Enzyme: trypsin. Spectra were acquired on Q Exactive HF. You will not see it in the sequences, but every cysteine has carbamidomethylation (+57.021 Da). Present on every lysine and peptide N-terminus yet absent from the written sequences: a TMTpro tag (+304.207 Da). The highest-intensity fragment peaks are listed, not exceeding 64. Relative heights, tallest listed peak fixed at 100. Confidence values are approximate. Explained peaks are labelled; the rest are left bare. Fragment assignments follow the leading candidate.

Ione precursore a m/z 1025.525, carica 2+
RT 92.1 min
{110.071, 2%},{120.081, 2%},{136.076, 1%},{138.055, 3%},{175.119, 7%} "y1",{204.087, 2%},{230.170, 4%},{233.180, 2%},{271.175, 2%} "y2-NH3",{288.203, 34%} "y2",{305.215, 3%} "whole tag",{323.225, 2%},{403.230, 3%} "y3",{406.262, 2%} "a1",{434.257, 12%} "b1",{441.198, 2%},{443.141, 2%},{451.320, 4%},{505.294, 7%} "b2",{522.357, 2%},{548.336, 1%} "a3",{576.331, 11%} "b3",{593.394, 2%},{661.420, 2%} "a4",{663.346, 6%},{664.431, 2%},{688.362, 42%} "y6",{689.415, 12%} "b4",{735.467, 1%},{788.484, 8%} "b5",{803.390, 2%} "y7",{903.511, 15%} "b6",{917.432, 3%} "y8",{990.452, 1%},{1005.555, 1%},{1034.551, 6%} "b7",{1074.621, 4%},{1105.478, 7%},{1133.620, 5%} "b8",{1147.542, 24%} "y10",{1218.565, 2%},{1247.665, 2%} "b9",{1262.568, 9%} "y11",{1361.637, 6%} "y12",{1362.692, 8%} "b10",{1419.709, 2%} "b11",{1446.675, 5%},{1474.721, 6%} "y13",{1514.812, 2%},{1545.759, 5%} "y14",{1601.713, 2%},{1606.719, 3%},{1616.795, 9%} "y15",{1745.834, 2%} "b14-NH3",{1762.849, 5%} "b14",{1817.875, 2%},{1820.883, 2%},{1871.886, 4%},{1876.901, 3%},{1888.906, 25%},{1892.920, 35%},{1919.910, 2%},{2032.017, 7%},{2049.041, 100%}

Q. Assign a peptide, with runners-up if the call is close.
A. {"EAALVDMVNDGVEDLR": 0.99}

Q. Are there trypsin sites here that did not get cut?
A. Count: 0.